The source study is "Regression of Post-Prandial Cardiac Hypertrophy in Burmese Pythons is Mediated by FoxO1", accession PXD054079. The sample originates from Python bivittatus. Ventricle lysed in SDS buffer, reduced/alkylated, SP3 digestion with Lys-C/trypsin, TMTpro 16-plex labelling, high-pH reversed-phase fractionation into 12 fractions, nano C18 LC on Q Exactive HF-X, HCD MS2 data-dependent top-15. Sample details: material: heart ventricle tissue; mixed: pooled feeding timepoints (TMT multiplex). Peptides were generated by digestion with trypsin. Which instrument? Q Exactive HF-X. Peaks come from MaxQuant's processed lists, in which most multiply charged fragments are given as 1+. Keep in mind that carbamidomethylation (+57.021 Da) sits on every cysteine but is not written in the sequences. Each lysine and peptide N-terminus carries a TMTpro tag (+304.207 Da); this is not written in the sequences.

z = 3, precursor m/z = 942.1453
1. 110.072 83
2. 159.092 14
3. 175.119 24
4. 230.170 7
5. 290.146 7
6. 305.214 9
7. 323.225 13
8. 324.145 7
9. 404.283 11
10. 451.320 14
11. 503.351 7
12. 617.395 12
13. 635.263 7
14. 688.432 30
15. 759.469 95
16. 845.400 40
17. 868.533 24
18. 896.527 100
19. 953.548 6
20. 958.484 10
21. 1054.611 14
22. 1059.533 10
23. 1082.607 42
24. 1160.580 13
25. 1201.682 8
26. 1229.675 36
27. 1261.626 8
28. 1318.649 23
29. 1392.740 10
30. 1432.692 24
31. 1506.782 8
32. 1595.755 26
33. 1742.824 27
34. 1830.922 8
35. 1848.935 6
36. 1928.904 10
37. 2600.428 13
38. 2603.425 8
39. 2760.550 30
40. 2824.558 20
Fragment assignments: 175.119 (y1 +R), 290.146 (y2 +D), 635.263 (y5 +SEE), 845.400 (y7 +PI), 958.484 (y8 +L), 1059.533 (y9 +T), 1160.580 (y10 +T), 1261.626 (y11 +T), 1318.649 (y12 +G), 1432.692 (y13 +N), 1595.755 (y14 +Y), 1742.824 (y15 +F), 1928.904 (y16 +W), 404.283 (b1 +V), 503.351 (b2 +V), 617.395 (b3 +N), 688.432 (b4 +A), 759.469 (b5 +A), 896.527 (b6 +H), 1082.607 (b7 +W), 1229.675 (b8 +F), 1392.740 (b9 +Y), 1506.782 (b10 +N), 1848.935 (b14-H2O), 868.533 (a6), 1054.611 (a7), 1201.682 (a8), 324.145 (int. HW), 110.072 (imm H), 159.092 (imm W), 305.214 (tag ion)
Call: VVNAAHWFYNGTTTLPISEEDR
Posterior probability: 99%
Elemental formula: C121[13C]7H191N31[15N]2O39
Precursor mass error: -0.4 ppm
Share of listed intensity explained: 86%
Backbone bonds with an ion: 18 of 21
Order not fixed by the main ion series: P16-I17, S18-E20